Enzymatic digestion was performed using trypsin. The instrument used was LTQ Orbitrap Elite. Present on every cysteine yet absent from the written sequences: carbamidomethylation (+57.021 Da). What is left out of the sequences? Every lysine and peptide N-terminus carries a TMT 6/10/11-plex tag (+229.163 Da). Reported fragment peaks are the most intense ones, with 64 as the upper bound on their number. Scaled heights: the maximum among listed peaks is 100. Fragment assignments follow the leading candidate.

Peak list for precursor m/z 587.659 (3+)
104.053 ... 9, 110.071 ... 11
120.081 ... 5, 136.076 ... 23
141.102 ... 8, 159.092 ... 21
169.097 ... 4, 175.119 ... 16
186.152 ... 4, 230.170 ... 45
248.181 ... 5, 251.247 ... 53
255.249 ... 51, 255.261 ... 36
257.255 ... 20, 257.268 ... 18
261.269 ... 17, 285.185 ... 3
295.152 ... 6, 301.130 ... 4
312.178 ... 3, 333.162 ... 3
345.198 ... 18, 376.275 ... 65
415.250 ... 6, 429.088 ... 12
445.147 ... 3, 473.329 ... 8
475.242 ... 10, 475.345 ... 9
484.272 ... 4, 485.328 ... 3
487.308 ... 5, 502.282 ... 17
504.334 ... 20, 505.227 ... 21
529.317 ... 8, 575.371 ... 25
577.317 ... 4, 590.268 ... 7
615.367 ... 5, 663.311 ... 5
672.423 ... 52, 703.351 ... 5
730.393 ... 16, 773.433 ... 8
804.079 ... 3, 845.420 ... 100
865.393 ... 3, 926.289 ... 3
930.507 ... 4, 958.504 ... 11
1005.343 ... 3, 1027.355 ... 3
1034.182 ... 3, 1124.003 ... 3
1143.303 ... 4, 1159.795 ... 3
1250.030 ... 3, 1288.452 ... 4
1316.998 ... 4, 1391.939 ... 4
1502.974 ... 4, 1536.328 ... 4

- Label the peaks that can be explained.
  * 376.275 = y1
* 504.334 = y2
* 575.371 = y3
* 672.423 = y4
* 415.250 = b2
* 502.282 = b3
* 615.367 = b4
* 730.393 = b5
* 845.420 = b6
* 958.504 = b7
* 487.308 = y2-NH3
* 484.272 = b3-H2O
* 930.507 = a7
* 104.053 = immonium M
* 230.170 = whole tag

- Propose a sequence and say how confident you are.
  GQSIDDLMPAQK [0.99]